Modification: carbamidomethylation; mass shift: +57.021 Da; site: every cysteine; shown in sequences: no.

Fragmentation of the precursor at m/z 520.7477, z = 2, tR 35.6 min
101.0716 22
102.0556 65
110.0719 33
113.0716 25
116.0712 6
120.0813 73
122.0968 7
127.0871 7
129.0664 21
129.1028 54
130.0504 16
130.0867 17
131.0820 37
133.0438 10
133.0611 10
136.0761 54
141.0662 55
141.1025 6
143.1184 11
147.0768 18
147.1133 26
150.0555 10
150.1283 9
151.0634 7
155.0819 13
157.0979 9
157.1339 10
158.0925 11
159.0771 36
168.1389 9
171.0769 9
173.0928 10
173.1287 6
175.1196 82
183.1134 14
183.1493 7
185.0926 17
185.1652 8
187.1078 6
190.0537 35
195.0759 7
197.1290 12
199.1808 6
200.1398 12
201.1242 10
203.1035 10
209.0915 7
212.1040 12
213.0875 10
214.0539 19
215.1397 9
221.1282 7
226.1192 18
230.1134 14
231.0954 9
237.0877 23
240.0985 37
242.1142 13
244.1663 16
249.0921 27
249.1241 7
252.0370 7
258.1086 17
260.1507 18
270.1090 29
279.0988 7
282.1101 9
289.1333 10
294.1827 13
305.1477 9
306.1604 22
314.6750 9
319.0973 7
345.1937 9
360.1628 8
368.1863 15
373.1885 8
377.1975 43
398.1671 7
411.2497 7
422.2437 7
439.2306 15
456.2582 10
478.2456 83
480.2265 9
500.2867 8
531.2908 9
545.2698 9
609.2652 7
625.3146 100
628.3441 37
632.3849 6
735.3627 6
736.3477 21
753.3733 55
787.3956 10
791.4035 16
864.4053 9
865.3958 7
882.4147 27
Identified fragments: 101.0716 immonium Q | 102.0556 immonium E | 120.0813 immonium F | 131.0820 a2 | 141.0662 b2-H2O | 158.0925 y1-NH3 | 159.0771 b2 | 175.1196 y1 | 270.1090 b3-H2O | 289.1333 y2-NH3 | 306.1604 y2 | 368.1863 y6-H2O²⁺ | 377.1975 y3 | 398.1671 b4-H2O | 478.2456 y4 | 625.3146 y5 | 735.3627 y6-H2O | 736.3477 y6-NH3 | 753.3733 y6 | 864.4053 y7-H2O | 865.3958 y7-NH3 | 882.4147 y7
Shortlist:
* GTEQFTAMR (confident)
Molecular formula: C43H69N13O15S
Share of listed intensity explained: 44%
Cleavages seen: 7 of 8
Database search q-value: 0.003
Cleavage: one end was not made by the enzyme

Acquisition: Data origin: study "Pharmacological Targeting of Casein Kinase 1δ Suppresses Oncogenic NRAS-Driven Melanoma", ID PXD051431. The specimen is from Homo sapiens. The sample: strain: SK-MEL-103; material: cells; treatment: bait: FLAG-S-NRAS Q61R; extract: tandem affinity purification (anti-FLAG then S-protein). For digestion, trypsin was used. The instrument was Q Exactive, and the fragmentation method was HCD.